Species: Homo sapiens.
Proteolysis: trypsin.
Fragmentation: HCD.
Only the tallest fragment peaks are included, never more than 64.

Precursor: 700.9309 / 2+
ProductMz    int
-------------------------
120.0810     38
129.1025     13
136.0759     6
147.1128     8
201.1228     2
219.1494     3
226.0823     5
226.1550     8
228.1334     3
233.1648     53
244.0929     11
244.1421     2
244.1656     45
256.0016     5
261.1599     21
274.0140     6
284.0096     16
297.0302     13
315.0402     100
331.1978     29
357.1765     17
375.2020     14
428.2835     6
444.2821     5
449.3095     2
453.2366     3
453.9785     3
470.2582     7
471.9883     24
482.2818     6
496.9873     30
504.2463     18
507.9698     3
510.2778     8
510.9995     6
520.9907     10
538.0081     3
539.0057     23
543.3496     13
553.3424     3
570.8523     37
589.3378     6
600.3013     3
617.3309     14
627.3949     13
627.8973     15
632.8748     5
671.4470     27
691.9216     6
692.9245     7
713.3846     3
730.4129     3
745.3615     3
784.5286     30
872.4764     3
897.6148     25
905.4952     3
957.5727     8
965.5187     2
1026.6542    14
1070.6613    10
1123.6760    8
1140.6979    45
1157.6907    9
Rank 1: FLNELIKVLSPK
Match confidence: 99%
Lower-ranked matches: none
Mods: none
Precursor mass error: +2.4 ppm
Explained intensity: 67%
Bonds covered: 11 of 11
Species: Homo sapiens
Neutral mass: 1399.847 Da
Residues the ladder does not order: none
Fragment matches:
147.1128	y1
244.1656	y2
331.1978	y3
444.2821	y4
543.3496	y5
671.4470	y6
784.5286	y7
897.6148	y8
449.3095	y8^2
1026.6542	y9
1140.6979	y10
570.8523	y10^2
627.3949	y11^2
261.1599	b2
375.2020	b3
504.2463	b4
617.3309	b5
730.4129	b6
957.5727	b8
1070.6613	b9
1157.6907	b10
129.1025	y1-H2O
226.1550	y2-H2O
1123.6760	y10-NH3
600.3013	b5-NH3
713.3846	b6-NH3
233.1648	a2
589.3378	a5
691.9216	precursor-H2O^2
201.1228	int. LS
226.0823	int. NE-H2O
228.1334	int. LN
244.0929	int. NE
357.1765	int. LNE
428.2835	int. KVLS
470.2582	int. LNEL
120.0810	F immonium
627.8973	y11^2 iso1